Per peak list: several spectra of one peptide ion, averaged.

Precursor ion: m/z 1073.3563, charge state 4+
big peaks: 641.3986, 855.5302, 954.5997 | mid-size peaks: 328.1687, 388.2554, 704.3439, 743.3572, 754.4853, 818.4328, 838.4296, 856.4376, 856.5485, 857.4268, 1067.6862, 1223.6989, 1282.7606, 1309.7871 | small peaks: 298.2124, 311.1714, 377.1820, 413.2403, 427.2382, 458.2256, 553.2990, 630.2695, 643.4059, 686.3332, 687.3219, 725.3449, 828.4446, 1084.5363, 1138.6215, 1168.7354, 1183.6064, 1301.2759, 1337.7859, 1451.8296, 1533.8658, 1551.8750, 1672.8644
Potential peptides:
* AIIDSADGLPMVVYNIPALSGVKLTLDQINTLVTLPGVGALK	good, 90%
Modifications: none | From protein: N-acetylneuraminate lyase (nanA, P0A6L4) | Position in protein: 124-165 | Taxon: Escherichia coli | Order not shown by the fragments: A1-I3, S5-D7, P10-M11, V13-I16, P17-N30, P36-V38, G39-K42
Peak identities:
y4 388.26
y7 641.40
y8 754.49
y9 855.53
y10 954.60
y11 1067.69
y12 1168.74
y26(2+) 1309.79
b3 298.21
b4 413.24
b7 686.33
b8 743.36
b9 856.44
b11 1084.54
b12 1183.61
b16 1672.86
y26-NH3(2+) 1301.28
b6-H2O 553.30
b8-H2O 725.34
b9-H2O 838.43
a9 828.44
PGVG internal 311.17
PMV internal 328.17
VYN internal 377.18
PMVV internal 427.24
TLDQ internal 458.23
PMVVYN internal 704.34
b9 13C 857.43

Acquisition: Sample source (organism): Escherichia coli. The fragmentation method was HCD.